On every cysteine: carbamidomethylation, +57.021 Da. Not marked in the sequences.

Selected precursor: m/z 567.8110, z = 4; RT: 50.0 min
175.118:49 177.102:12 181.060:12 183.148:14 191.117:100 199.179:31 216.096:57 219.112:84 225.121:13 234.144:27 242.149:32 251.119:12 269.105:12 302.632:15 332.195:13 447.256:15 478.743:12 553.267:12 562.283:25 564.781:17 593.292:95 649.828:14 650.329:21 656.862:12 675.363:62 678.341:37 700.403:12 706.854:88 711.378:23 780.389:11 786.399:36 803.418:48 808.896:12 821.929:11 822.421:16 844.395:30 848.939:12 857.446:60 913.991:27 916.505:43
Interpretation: SQLIIANLSGRGDKDVQQVAR, 90%
Modified residues: none; Chemical formula: C95H166N32O32; Monoisotopic mass: 2267.2346 Da; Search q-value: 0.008; Source protein: Tryptophan synthase beta chain (trpB, A0A0K2GDL4); Protein positions: 353-373; Taxon: Nitrospira moscoviensis; Precursor neutral mass: 2267.215 Da
Interpreted peaks: 175.118 [y(1)], 216.096 [b(2)], 700.403 [y(6)], 821.929 [y(15)^2], 848.939 [y(16)-17^2], 857.446 [y(16)^2], 913.991 [y(17)^2]

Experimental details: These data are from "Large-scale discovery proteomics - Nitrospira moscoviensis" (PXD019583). Sampled organism(s): Nitrospira moscoviensis. Deep discovery proteomics of the nitrite-oxidizing bacterium Nitrospira moscoviensis grown on nitrite in a membrane bioreactor, to confirm expression of a genome-scale metabolic model. A soluble/whole-cell protein digest was split into 8 high pH reversed-phase fractions, and a membrane protein fraction was digested with five protease schemes; each was injected in duplicate. Recorded for this sample: run type: fraction series; strain: M-1; genome: NZ_CP011801.1; material: cells; medium: NOB mineral salts medium with nitrite; setting: membrane bioreactor, steady state; extract: soluble protein fraction, high pH reversed-phase fractionated; fraction: high pH fraction 6. The protease used was trypsin. Analysis was carried out on Q Exactive.